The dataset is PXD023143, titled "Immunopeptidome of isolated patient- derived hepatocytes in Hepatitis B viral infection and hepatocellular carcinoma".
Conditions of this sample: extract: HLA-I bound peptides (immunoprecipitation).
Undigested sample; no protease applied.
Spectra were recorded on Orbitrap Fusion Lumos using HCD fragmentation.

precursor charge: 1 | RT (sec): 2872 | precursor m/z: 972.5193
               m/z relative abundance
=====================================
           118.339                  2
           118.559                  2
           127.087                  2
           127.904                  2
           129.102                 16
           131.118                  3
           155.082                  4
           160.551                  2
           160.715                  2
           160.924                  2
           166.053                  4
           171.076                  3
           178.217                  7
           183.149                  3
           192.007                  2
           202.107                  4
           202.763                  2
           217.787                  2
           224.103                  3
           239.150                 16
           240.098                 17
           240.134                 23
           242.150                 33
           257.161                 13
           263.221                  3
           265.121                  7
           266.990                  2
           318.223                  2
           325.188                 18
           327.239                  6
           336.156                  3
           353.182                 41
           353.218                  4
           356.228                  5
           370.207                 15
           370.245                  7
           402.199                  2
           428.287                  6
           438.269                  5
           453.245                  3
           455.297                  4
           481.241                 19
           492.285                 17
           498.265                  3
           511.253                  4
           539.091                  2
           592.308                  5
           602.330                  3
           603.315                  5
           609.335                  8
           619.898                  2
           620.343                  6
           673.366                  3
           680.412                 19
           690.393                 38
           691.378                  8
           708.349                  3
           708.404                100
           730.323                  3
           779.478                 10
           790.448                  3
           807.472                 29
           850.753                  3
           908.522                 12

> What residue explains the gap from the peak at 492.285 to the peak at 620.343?
The match is glutamine (Q): gap 128.058, residue mass 128.059.

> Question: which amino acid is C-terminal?
Methionine (M)

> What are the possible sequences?
[Gln->pyro-Glu]-QQIQKVVM[Oxidation]
Assignment confidence: very high, 99%

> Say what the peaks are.
708.404 b6
353.182 b3
690.393 b6-H2O
242.150 QI internal
807.472 b7
680.412 a6
481.241 b4
325.188 a3
240.098 b2
492.285 y4
370.207 QIQ internal
257.161 QK internal
908.522 precursor-CH4SO
779.478 a7
691.378 b6-NH3
609.335 b5
370.245 IQK internal
265.121 y2
327.239 KVV internal
428.287 y4-CH4SO
620.343 y5
592.308 b5-NH3
356.228 QKV internal
603.315 y5-NH3
455.297 QKVV internal
166.053 y1
453.245 a4
790.448 b7-NH3

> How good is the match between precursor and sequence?
The calculated m/z is 972.5183, so the error is +1.0 ppm.

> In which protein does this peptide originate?
Eukaryotic initiation factor 4A-I (EIF4A1, P60842), residues 114 to 121.

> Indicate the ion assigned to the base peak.
m/z: 708.404 | Ion: b6 | Description: the first 6 residues (QQIQKV), charge 1+